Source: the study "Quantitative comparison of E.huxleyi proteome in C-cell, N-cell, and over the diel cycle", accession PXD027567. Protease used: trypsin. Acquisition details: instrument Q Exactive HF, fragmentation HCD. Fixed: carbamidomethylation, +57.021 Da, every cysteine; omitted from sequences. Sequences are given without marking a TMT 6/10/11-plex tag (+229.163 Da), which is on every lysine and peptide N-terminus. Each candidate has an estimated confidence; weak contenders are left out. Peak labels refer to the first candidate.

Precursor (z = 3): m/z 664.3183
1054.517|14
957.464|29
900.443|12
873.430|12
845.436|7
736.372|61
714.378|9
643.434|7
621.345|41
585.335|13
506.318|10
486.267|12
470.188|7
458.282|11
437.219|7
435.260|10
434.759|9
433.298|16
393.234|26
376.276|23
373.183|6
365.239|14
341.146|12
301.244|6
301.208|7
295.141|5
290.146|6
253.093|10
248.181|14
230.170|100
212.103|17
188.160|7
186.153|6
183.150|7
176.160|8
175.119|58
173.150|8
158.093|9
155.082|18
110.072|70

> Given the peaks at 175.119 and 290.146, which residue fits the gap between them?
A gap of 115.027 fits aspartate (D), residue mass 115.027.

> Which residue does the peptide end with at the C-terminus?
R = arginine.

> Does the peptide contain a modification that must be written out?
Yes, the peptide has oxidation on M13.

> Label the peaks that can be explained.
y1 +R 175.119, y2 +D 290.146, b1 +Y 393.234, b2 +L 506.318, b3 +D 621.345, b4 +D 736.372, b5 +H 873.430, b5^2 437.219, y1-17 158.093, y3-64 373.183, y4-64 486.267, y5-64 585.335, y6-64 714.378, y8-64 900.443, y9-64 957.464, y10-64 1054.517, a1 365.239, a5 845.436, int(PG) 155.082, int(PGG) 212.103, int(DH) 253.093, int(PGGE) 341.146, int(PGGEE) 470.188, H immonium 110.072, cleaved tag 230.170

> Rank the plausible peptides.
1. YLDDHPGGEEVLM(ox)DR, 0.98

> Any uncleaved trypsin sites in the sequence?
Zero.